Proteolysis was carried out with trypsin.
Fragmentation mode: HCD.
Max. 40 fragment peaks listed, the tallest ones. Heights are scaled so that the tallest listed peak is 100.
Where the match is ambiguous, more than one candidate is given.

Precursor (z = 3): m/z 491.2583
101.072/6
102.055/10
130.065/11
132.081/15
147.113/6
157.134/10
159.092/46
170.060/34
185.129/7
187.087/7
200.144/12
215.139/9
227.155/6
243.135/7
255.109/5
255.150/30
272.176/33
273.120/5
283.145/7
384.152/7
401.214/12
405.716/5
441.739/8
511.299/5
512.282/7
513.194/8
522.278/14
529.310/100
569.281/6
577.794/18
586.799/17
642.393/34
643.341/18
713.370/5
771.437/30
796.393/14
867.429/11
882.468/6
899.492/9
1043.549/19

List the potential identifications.
WLQ[Deamidated]GSQELPREK
Confidence in the match: 99%

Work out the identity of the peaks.
y1 at 147.113 | y4 at 529.310 | y5 at 642.393 | y6 at 771.437 | y7 at 899.492 | y9 at 1043.549 | y9(2+) at 522.278 | y10(2+) at 586.799 | y11(2+) at 643.341 | y4-H2O at 511.299 | y4-NH3 at 512.282 | y7-NH3 at 882.468 | y7-NH3(2+) at 441.739 | y10-H2O(2+) at 577.794 | a2 at 272.176 | a3 at 401.214 | internal LQ[Deamidated]-CO at 215.139 | internal LQ[Deamidated] at 243.135 | internal GSQ-H2O at 255.109 | internal GSQ at 273.120 | imm(Q) at 101.072 | imm(E) at 102.055 | imm(W) at 159.092

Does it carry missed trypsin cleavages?
Yes, 1: after R10.